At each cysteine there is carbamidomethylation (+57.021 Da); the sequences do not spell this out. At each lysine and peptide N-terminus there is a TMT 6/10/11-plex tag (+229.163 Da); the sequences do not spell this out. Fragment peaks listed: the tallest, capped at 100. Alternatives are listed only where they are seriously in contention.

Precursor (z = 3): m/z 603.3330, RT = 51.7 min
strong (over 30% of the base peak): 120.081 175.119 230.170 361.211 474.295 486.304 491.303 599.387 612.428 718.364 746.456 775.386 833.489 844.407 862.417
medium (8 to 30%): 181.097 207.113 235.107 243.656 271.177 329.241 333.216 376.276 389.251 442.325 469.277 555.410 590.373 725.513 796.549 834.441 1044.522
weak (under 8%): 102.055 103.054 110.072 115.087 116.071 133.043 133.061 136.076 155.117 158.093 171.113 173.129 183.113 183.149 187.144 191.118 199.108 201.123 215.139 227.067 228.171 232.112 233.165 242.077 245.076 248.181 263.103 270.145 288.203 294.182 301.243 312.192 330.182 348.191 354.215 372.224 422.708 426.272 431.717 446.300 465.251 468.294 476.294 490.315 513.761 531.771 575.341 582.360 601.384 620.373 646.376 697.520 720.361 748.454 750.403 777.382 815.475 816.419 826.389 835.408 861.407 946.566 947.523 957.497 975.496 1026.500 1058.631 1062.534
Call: MIEN(deam)GSLSFLPTLR
How sure: 0.98
Competing matches: none found
Monoisotopic mass: 1806.9753 Da
Share of listed intensity explained: 71%
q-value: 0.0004
Source protein: Biglycan (BGN, P21810)
Location: 267-280
Peak assignments:
102.055: immonium E
120.081: immonium F
158.093: y(1)-17
171.113: int PT-28
173.129: int SL-28
175.119: y(1)
181.097: int PT-18
183.113: int SL-18
187.144: int TL-28
199.108: int PT
201.123: int SL
207.113: int SF-28
215.139: int TL
227.067: int EN(deam)-18
230.170: tag ion
235.107: int SF
243.656: y(4)^2+
245.076: int EN(deam)
271.177: y(2)-17
288.203: y(2)
294.182: int LPT-18
312.192: int LPT
330.182: int LSF-18
333.216: a(1)
348.191: int LSF
361.211: b(1)
372.224: y(3)-17
389.251: y(3)
446.300: a(2)
468.294: y(4)-18
469.277: y(4)-17
474.295: b(2)
486.304: y(4)
575.341: a(3)
582.360: y(5)-17
599.387: y(5)
718.364: b(4)
746.456: y(6)
775.386: b(5)
815.475: y(7)-18
833.489: y(7)
844.407: b(6)-18
862.417: b(6)
946.566: y(8)
957.497: b(7)-18
975.496: b(7)
1044.522: b(8)-18
1062.534: b(8)

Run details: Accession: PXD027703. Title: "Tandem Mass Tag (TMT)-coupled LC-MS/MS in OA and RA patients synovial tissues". Organism(s): Homo sapiens. Recorded for this sample: run type: fraction series; material: synovial tissue; mixed groups: rheumatoid arthritis pools and osteoarthritis pools; extract: high pH reversed-phase peptide fraction. Protease used: trypsin. The fragmentation method was HCD, and the measurements were made on Q Exactive.